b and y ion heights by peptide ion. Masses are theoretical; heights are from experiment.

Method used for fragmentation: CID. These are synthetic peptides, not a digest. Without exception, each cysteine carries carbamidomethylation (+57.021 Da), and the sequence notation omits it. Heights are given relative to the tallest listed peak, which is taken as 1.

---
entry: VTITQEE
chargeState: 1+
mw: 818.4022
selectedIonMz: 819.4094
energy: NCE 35
mzs: [277.103,314.207,405.162,415.255,506.209,543.314,619.293,672.356,720.341]
intensities: [0.05,0.01,0.17,0.09,0.48,0.53,0.35,1.00,0.06]
ion: ["y2","b3","y3","b4","y4","b5","y5","b6","y6"]

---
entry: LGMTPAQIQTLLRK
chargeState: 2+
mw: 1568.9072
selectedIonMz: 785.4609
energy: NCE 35
mzs: [302.153,303.214,403.201,416.298,500.254,529.382,535.838,571.291,584.364,630.430,634.888,699.349,700.408,712.408,728.919,758.488,812.433,871.572,940.492,999.631,1070.668,1154.624,1167.721,1267.708,1268.769,1423.809]
intensities: [0.02,0.05,0.10,0.07,0.04,0.06,0.02,0.04,0.58,0.19,0.40,0.05,0.18,0.13,0.17,0.33,0.02,0.27,0.05,0.16,0.09,0.02,1.00,0.03,0.06,0.02]
ion: ["b3","y2","b4","y3","b5","y4","y9++","b6","y10++","y5","y11++","b7","y12++","b13++","y13++","y6","b8","y7","b9","y8","y9","b11","y10","b12","y11","b13"]

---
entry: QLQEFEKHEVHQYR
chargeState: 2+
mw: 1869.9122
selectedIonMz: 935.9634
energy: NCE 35
mzs: [466.241,603.300,686.841,702.368,703.347,751.363,815.392,831.411,871.934,968.470,1096.565,1225.607,1268.627,1372.676]
intensities: [0.07,0.36,0.07,0.36,0.07,0.07,0.14,0.36,0.14,1.00,0.36,0.14,0.07,0.14]
ion: ["y3","y4","y10++","y5","b11++","y11++","y12++","y6","y13++","y7","y8","y9","b10","y10"]